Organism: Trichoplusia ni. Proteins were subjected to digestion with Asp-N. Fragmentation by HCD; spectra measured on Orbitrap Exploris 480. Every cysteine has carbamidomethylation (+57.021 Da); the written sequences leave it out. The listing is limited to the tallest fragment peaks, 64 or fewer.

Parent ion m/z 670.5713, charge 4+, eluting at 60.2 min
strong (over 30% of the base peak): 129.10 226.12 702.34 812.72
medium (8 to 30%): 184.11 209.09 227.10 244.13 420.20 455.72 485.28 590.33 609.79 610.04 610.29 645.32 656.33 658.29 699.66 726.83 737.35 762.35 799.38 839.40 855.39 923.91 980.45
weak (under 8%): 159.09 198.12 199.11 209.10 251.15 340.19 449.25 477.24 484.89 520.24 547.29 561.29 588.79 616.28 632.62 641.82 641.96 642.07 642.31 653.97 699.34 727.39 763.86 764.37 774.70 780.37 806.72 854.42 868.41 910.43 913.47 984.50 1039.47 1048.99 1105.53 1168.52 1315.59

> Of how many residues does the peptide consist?
23 residues.

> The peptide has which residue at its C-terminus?
Alanine, A.

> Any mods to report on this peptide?
Negative.

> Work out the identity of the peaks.
- 485.28: y5
- 645.32: y6 +C
- 702.34: y7 +G
- 839.40: y8 +H
- 420.20: y8++
- 910.43: y9 +A
- 455.72: y9++
- 1039.47: y10 +E
- 520.24: y10++
- 1168.52: y11 +E
- 1315.59: y12 +F
- 658.29: y12++
- 726.83: y13++ +H
- 484.89: y13+++
- 762.35: y14++ +A
- 855.39: y15++ +W
- 923.91: y16++ +H
- 616.28: y16+++
- 980.45: y17++ +L
- 653.97: y17+++
- 1048.99: y18++ +H
- 699.66: y18+++
- 1105.53: y19++ +L
- 737.35: y19+++
- 780.37: y20+++ +E
- 812.72: y21+++ +P
- 609.79: y21++++
- 641.82: y22++++ +K
- 244.13: b2 +DK
- 226.12: b2-H2O
- 227.10: b2-NH3
- 477.24: b8-NH3++
- 209.10: int. AH
- 251.15: int. LH
- 340.19: int. PEL
- 590.33: int. PELHL
- 727.39: int. PELHLH
- 159.09: Imm-W
- 610.04: y21++++ isotope
- 610.29: y21++++ 2nd isotope
- 642.07: y22++++ isotope

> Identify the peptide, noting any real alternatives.
DKPELHLHWAHFEEAHGCPARAA (confidence 0.99)